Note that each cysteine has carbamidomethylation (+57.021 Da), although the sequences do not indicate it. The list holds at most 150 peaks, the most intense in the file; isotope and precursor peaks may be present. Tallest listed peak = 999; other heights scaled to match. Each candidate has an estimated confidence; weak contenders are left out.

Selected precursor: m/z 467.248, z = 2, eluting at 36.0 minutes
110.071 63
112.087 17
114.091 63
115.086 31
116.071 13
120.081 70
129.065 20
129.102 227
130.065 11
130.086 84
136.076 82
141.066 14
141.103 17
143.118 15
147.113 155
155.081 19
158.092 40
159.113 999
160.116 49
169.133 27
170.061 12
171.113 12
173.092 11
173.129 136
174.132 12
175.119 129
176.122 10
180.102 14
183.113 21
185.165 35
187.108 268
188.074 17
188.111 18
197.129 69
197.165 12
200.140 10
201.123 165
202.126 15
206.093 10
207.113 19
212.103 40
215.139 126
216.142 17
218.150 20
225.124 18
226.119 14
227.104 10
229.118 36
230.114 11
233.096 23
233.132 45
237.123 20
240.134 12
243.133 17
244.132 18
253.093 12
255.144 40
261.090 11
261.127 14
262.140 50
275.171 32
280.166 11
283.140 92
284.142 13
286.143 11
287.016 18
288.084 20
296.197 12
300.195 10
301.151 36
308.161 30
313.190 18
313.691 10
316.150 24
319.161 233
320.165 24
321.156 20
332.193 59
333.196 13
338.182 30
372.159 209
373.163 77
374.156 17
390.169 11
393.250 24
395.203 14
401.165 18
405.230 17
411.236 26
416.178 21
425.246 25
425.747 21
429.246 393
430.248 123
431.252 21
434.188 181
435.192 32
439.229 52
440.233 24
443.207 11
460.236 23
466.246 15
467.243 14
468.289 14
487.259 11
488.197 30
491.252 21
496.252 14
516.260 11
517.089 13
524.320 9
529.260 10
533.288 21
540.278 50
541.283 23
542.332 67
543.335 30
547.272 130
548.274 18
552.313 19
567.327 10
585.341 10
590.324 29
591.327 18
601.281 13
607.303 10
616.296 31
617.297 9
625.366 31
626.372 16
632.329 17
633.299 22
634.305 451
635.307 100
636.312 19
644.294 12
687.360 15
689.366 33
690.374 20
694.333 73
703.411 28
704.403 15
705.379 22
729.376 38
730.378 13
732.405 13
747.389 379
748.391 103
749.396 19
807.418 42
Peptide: SVISLDGDK (very high)
PTMs: none
Intensity explained: 54%
Bonds covered: 7 of 8
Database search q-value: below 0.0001
Source protein: Fatty acid binding protein 7 (FABP7, G1SFJ8)
Position in protein: 108-116
Measured neutral mass: 932.481 Da
Peak assignments:
147.113	y1
262.140	y2
319.161	y3
434.188	y4
547.272	y5
634.305	y6
747.389	y7
187.108	b2
300.195	b3
129.102	y1-H2O
130.086	y1-NH3
244.132	y2-H2O
301.151	y3-H2O
416.178	y4-H2O
529.260	y5-H2O
616.296	y6-H2O
729.376	y7-H2O
159.113	a2
173.129	int. IS-CO
183.113	int. IS-H2O
201.123	int. IS
229.118	int. LD
288.084	int. DGD
316.150	int. SLD
401.165	int. LDGD
160.116	a2 iso1
174.132	int. IS-CO iso1
188.111	b2 iso1
202.126	int. IS iso1
320.165	y3 iso1
435.192	y4 iso1
548.274	y5 iso1
617.297	y6-H2O iso1
635.307	y6 iso1
636.312	y6 iso2
730.378	y7-H2O iso1
748.391	y7 iso1
749.396	y7 iso2
Likely co-fragmented peptide: ELM[+15.9949]IPGGAK, 2+, precursor 466.25. Ions: y2 218.150, b2 243.133, y3 275.171, y4 332.193, b3 390.169, y5 429.246, y6 542.332, y7 689.366

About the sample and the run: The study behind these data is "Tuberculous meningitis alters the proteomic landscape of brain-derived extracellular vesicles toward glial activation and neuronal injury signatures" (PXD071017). Species sampled: Oryctolagus cuniculus. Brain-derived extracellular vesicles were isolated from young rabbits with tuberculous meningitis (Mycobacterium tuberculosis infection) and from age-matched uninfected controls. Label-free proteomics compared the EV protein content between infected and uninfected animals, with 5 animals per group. Conditions of this sample: material: brain-derived extracellular vesicles. The digestion used trypsin. Instrument used: Orbitrap Exploris 240.